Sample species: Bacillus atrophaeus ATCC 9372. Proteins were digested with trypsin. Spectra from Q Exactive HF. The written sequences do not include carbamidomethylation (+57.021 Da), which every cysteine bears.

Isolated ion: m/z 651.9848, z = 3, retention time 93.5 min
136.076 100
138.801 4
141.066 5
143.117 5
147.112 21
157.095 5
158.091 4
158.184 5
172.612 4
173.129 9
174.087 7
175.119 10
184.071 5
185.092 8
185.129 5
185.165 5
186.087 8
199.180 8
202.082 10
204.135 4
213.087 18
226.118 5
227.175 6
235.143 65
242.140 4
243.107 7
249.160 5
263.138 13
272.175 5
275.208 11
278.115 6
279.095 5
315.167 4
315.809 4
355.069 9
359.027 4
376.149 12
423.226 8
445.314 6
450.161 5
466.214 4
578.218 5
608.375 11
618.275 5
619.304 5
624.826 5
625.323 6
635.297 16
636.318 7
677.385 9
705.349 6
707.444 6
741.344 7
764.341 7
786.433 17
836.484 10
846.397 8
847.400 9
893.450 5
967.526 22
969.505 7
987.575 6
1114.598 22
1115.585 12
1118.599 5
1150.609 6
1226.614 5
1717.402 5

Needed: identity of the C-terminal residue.
Lysine, K.

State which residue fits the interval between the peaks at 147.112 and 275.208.
Here the gap is 128.096, a match for lysine (K) with its residue mass of 128.095.

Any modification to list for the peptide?
No modifications to list.

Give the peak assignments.
y1 at 147.112, y2 at 275.208, y4 at 445.314, y5 at 608.375, y6 at 707.444, y7 at 836.484, y8 at 967.526, y9 at 1114.598, y14^2 at 846.397, b2 at 263.138, a2 at 235.143, int VG at 157.095, int NQ at 243.107, int YN at 278.115, int DY at 279.095, int GDYN at 450.161, immonium Y at 136.076

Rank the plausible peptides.
YVGDYNQFMEVYAVKK [99%]